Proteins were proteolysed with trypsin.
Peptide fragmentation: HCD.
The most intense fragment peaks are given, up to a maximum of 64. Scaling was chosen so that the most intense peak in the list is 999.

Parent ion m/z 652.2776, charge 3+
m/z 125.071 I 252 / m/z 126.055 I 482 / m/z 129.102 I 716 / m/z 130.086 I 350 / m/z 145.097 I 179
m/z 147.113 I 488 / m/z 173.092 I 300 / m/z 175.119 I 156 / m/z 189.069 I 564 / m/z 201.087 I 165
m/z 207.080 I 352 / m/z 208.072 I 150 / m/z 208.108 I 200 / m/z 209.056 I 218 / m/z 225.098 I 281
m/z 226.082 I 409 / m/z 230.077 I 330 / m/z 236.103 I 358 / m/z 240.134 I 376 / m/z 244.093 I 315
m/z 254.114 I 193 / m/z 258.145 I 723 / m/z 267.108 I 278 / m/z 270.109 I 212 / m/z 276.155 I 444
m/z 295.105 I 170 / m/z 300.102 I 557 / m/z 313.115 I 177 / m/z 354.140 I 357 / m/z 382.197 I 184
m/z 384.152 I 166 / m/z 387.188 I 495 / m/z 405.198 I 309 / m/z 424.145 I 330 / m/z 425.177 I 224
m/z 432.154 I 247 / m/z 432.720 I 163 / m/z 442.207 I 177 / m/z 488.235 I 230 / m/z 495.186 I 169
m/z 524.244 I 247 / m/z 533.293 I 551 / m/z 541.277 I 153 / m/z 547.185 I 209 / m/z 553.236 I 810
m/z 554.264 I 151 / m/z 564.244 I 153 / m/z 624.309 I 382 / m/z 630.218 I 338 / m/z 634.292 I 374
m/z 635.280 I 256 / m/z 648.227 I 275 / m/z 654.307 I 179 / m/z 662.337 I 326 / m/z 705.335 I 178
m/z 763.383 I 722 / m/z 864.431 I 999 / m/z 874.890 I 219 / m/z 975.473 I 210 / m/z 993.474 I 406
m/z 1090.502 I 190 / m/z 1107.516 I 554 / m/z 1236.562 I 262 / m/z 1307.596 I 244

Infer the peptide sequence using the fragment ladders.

Precursor m/z = 652.2776, charge = 3+, neutral mass = 1953.811 Da.

We read the y series from the C-terminus, starting from water plus a proton (19.018):
y1 147.113: +128.095 = K
y2 276.155: +129.042 = E
y3 405.198: +129.043 = E
y4 533.293: +128.095 = K
y5 662.337: +129.044 = E
y6 763.383: +101.046 = T
y7 864.431: +101.048 = T
y8 993.474: +129.043 = E
y9 1107.516: +114.042 = N
y10 1236.562: +129.046 = E
y11 1307.596: +71.034 = A
Mass difference, last y ion to MH+: 647.22 = a gap of unknown composition

Starting from a proton (1.007), the b series reads from the N-terminus:
b 432.154: +431.147 = a gap of unknown composition
b 547.185: +115.031 = D
b 648.227: +101.042 = T

Result: <gap 431.147>DTAENETTEKEEK, incomplete where a mass is shown.

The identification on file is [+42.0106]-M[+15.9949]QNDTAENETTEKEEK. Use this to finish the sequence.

Gap 431.147 -> [+42.0106]-M[+15.9949]QN (431.147)
Total: 1953.811 Da calculated, 1953.811 Da from the precursor.

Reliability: firm
Peak labels:
864.431 → y7
258.145 → y2-18
763.383 → y6
129.102 → y1-18
300.102 → b2-18
1107.516 → y9
533.293 → y4
387.188 → y3-18
147.113 → y1
276.155 → y2
226.082 → int. EN-18
993.474 → y8
130.086 → y1-17
630.218 → b5-18
230.077 → int. ND
662.337 → y5
244.093 → int. EN
405.198 → y3
173.092 → int. TA
648.227 → b5
1236.562 → y10
432.154 → b3
1307.596 → y11
488.235 → y8-18(2+)
547.185 → b4
254.114 → b2-64
382.197 → y6(2+)
654.307 → y11(2+)
145.097 → int. TA-28
201.087 → int. AE
432.720 → y7(2+)
554.264 → y9(2+)